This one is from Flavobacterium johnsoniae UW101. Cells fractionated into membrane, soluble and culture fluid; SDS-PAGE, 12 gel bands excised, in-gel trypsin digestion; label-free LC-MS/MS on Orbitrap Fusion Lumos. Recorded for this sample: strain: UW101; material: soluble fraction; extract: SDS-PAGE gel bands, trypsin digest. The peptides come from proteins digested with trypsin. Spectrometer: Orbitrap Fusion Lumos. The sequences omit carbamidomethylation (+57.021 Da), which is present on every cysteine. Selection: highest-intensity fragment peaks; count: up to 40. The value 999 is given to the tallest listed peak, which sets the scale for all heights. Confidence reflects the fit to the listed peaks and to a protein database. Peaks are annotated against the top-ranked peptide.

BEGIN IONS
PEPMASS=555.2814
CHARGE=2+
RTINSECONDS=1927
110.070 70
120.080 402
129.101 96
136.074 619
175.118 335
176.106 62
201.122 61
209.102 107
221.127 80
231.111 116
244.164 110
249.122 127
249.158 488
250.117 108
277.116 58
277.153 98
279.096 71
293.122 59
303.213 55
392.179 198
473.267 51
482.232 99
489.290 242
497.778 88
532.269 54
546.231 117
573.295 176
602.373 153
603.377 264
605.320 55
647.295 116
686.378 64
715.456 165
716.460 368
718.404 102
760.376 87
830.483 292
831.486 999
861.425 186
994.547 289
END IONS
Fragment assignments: [(244.16, "y2"), (573.30, "y6"), (686.38, "y7"), (277.12, "b2"), (129.10, "y1-H2O"), (249.12, "a2"), (120.08, "imm F")]
Best match: EFFLGNGTPK - strong, 90%
Modifications: none; Elemental formula: C52H76N12O15; Intensity explained: 14%; Bond coverage: 4 of 9; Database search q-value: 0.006; Order taken from the database: E1-F2, G5-T8, P9-K10
Probable second peptide in the scan: LYDLIWKR [z=2] - y1 175.12, b2 277.15, y2 303.21, b3 392.18, y3 489.29, y4 602.37, y5 715.46, y6 830.48